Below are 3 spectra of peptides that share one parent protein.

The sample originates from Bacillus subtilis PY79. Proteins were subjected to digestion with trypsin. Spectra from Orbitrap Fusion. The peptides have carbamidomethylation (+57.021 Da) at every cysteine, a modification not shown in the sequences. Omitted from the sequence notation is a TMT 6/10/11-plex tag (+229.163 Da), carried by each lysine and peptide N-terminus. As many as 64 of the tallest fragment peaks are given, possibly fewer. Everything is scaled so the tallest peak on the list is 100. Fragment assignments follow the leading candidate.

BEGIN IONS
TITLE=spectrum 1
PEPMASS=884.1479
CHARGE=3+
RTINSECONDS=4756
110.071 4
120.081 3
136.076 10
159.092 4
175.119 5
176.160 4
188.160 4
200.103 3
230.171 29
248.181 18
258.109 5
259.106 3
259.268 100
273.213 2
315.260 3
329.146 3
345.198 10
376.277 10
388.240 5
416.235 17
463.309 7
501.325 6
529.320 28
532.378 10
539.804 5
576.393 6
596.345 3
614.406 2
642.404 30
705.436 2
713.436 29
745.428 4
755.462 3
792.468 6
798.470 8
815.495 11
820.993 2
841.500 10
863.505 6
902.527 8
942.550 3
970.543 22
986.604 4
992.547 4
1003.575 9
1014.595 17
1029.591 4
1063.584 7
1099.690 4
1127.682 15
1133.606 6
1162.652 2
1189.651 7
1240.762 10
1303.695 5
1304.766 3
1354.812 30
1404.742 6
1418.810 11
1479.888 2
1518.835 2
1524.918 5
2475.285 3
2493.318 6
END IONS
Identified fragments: b4 642.404, b5 713.436, cleaved tag 230.171, b3 529.320, b7 970.543, b2 416.235, y5 815.495, y2 532.378, b6 841.500, b1 345.198, imm(Y) 136.076, y7 1003.575, y6 902.527, y5-NH3 798.470, y8 1189.651, a3 501.325, b8 1133.606, y10 1404.742, y1 175.119, a2 388.240, y9 1303.695, imm(W) 159.092, internal AQE 329.146, a7 942.550, a4 614.406
Shortlist:
1) DAIIAQEYLTNWTSPGEKR, probability 99%
Further peaks fit a co-eluting peptide: M(ox)NKTELINAVAEASELSK, 3+, precursor 884.50. Ions: y1 376.277, y2 463.309, y3 576.393, y4 705.436, y5 792.468, y6 863.505, y7 992.547, y8 1063.584, y9 1162.652, b7 1304.766, b8 1418.810

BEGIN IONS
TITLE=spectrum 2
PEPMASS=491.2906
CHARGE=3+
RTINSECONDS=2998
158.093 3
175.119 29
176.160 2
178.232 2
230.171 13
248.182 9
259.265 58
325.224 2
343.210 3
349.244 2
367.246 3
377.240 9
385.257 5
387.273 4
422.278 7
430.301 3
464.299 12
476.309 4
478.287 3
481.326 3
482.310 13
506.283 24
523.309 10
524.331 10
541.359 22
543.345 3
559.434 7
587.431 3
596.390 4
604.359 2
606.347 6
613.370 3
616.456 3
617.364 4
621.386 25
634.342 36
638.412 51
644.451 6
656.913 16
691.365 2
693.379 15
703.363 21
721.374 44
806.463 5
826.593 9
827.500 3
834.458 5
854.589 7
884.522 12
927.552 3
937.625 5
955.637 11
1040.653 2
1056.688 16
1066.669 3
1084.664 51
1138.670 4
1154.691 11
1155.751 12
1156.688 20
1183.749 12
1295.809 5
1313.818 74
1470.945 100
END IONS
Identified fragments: y5 638.412, b4 721.374, b3 634.342, y1 175.119, y5-NH3 621.386, b2 506.283, y4 541.359, b4-H2O 703.363, a4 693.379, cleaved tag 230.171, internal PPLR 464.299, y4-NH3 524.331, b1 377.240, a3 606.347, b5 834.458, a5 806.463, internal PLR 367.246, a2 478.287, y1-NH3 158.093, a1 349.244
Shortlist:
1) FEQSIPPLRR, probability 99%
Further peaks fit a co-eluting peptide: KGPITEVLR, 3+, precursor 490.98. Ions: y3 387.273, y5 617.364, b2 644.451, y7 827.500, b4 854.589, y8 884.522, b5 955.637, b7 1183.749

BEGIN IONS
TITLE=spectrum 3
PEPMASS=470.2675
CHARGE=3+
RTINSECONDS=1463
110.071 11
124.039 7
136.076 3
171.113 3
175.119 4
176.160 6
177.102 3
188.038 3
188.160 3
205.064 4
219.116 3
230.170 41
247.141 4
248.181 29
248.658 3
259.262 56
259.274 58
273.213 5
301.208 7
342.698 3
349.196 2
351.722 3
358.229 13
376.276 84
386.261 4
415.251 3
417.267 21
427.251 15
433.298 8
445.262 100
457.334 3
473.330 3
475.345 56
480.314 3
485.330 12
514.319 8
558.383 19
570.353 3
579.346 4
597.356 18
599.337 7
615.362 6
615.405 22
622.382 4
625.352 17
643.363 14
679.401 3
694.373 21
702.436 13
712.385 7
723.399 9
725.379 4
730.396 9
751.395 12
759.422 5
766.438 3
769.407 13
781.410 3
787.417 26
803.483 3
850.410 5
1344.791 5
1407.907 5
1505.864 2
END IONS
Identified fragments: b3 445.262, y1 376.276, y2 475.345, cleaved tag 230.170, b7 787.417, y4-CH4SO 615.405, a3 417.267, y3-CH4SO 558.383, b5-H2O 625.352, b3-H2O 427.251, b5 643.363, b7-H2O 769.407, y5-CH4SO 702.436, b2 358.229, b6 730.396, b1 301.208, b6-H2O 712.385, a7 759.422, a1 273.213, internal GM(ox) 205.064, y3 622.382, y2-H2O 457.334, y6-CH4SO 803.483, y4 679.401, y5 766.438
Shortlist:
1) AGSPTSGM(ox)VK, probability 99%

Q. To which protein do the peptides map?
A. Uncharacterized FAD-linked oxidoreductase YgaK (ygaK, Q796Y5).

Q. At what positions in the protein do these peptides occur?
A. AGSPTSGMVK (274-283), DAIIAQEYLTNWTSPGEKR (361-379), FEQSIPPLRR (438-447).

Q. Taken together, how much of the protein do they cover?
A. 9% of the sequence (39 out of 451 residues).